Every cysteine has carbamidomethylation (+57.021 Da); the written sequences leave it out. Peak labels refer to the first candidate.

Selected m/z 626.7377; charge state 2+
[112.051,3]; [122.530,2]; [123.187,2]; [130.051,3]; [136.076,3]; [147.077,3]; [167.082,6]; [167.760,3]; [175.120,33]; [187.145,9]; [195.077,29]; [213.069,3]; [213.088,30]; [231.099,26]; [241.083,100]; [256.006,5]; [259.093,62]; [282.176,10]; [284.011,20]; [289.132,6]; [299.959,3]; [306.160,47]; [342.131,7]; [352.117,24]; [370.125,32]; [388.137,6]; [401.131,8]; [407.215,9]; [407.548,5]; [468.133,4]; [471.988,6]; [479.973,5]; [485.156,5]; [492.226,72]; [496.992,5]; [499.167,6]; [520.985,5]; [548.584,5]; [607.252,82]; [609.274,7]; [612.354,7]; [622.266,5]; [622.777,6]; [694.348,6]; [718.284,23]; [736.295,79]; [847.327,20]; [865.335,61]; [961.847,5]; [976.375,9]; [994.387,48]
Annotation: {"y1 +R": 175.120, "y2 +M": 306.160, "y4 +GE": 492.226, "y5 +D": 607.252, "y6 +E": 736.295, "y7 +E": 865.335, "y8 +E": 994.387, "b2 +EE": 259.093, "b3 +E": 388.137, "y2-NH3": 289.132, "y6-H2O": 718.284, "y7-H2O": 847.327, "y8-H2O": 976.375, "b2-H2O": 241.083, "b3-H2O": 370.125, "b4-H2O": 499.167, "a2": 231.099}
Best match: EEEEEDGEMR
How sure: 99%
Modified residues: none
Molecular formula: C47H73N13O25S
Theoretical neutral mass: 1251.4561 Da
Intensity explained: 74%
Source protein: Small nuclear ribonucleoprotein F (SNRPF, P62306)
Taxon: Homo sapiens
Measured neutral mass: 1251.461 Da
Order not shown by the fragments: G7-E8

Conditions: The biological source of the sample is Homo sapiens. Fragmentation by HCD.